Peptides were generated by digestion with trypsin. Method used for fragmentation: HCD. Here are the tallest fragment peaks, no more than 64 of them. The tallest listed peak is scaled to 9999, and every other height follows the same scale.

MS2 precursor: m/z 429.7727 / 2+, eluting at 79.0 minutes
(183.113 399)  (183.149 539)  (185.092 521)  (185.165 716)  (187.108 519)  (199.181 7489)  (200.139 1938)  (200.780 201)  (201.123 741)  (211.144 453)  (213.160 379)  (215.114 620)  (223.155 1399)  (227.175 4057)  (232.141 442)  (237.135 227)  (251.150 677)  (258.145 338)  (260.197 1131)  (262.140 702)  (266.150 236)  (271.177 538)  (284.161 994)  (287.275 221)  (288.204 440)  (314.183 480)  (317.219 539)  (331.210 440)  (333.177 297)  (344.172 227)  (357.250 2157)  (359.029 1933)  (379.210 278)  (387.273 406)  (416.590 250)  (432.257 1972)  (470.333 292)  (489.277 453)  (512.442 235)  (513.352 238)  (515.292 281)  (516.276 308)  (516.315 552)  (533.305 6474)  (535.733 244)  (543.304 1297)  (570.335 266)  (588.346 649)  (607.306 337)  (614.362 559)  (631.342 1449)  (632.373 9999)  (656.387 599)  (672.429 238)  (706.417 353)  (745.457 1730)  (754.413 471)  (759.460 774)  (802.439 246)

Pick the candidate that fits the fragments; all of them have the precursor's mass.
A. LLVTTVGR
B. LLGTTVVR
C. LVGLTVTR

Candidate A: LLVTTVGR. Tally of matched b and y ions: 7 for A, 3 for B and 2 for C.

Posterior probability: 99%
Annotated peaks:
183.11: internal VT-H2O
185.17: internal LV-CO
199.18: a2
201.12: internal VT
213.16: internal LV
215.11: y2-NH3
227.18: b2
232.14: y2
258.15: internal TVG
314.18: y3-NH3
331.21: y3
432.26: y4
515.29: y5-H2O
516.28: y5-NH3
533.31: y5
614.36: y6-H2O
632.37: y6
745.46: y7
Likely also present: VSTTLPIK (2+, m/z 429.77): b2 187.11, y2 260.20, y3 357.25, y4 470.33, y6 672.43, y7 759.46